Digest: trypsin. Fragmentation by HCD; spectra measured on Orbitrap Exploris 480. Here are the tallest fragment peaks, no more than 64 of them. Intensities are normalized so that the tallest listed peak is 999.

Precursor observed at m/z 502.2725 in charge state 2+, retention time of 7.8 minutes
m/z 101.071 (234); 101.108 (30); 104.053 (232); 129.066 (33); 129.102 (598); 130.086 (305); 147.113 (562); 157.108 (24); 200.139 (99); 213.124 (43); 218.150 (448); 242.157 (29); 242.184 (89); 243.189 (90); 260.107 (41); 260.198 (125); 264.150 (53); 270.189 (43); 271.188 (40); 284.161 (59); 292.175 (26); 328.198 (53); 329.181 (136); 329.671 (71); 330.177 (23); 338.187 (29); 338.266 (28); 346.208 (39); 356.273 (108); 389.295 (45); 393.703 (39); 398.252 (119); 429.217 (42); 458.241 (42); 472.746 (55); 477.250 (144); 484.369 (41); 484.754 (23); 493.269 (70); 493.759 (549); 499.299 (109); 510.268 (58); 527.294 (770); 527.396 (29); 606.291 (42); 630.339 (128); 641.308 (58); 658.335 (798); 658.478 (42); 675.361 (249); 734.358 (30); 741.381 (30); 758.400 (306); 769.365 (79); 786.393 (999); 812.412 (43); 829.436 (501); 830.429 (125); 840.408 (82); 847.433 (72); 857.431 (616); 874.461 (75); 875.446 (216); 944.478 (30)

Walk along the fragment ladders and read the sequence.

Neutral mass 1002.530 Da (precursor m/z 502.2725, 2+).

y ladder, starting at 19.018 for water plus a proton, read from the C-terminus:
y1 147.113: +128.095 = K
y2 218.150: +71.037 = A
y3 346.208: +128.058 = Q
y4 477.250: +131.042 = M
y5 606.291: +129.041 = E
y6 734.358: +128.067 = Q
y7 847.433: +113.075 = L/I
From: last y ion; to: whole peptide (MH+); difference: 156.10 = R

Reading the b ions from the N-terminus, with a proton (1.007) as the start:
b2 270.189: +269.182 = a gap that could be L/I + R
b3 398.252: +128.063 = Q
b4 527.294: +129.042 = E
b5 658.335: +131.041 = M
b6 786.393: +128.058 = Q
b7 857.431: +71.038 = A
Gap from the last b ion to MH+ - H2O: 128.10 = K

matched_peptide = RLQEMQAK; calculated_mass = 1002.528 Da. The steps do not tell L from I, so the letters chosen there are not shown by the ladders.

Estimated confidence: 0.99
Explained peaks:
  101.071 imm. Q
  101.108 imm. K
  104.053 imm. M
  129.102 y1-H2O
  130.086 y1-NH3
  147.113 y1
  200.139 y2-H2O
  218.150 y2
  260.107 internal MQ
  264.150 b4^2
  270.189 b2
  328.198 y3-H2O
  329.181 y3-NH3
  329.671 b5^2
  346.208 y3
  393.703 b6^2
  398.252 b3
  429.217 b7^2
  477.250 y4
  493.269 precursor-H2O^2
  493.759 precursor-NH3^2
  499.299 a4
  510.268 b4-NH3
  527.294 b4
  606.291 y5
  630.339 a5
  641.308 b5-NH3
  658.335 b5
  734.358 y6
  758.400 a6
  769.365 b6-NH3
  786.393 b6
  829.436 a7
  840.408 b7-NH3
  847.433 y7
  857.431 b7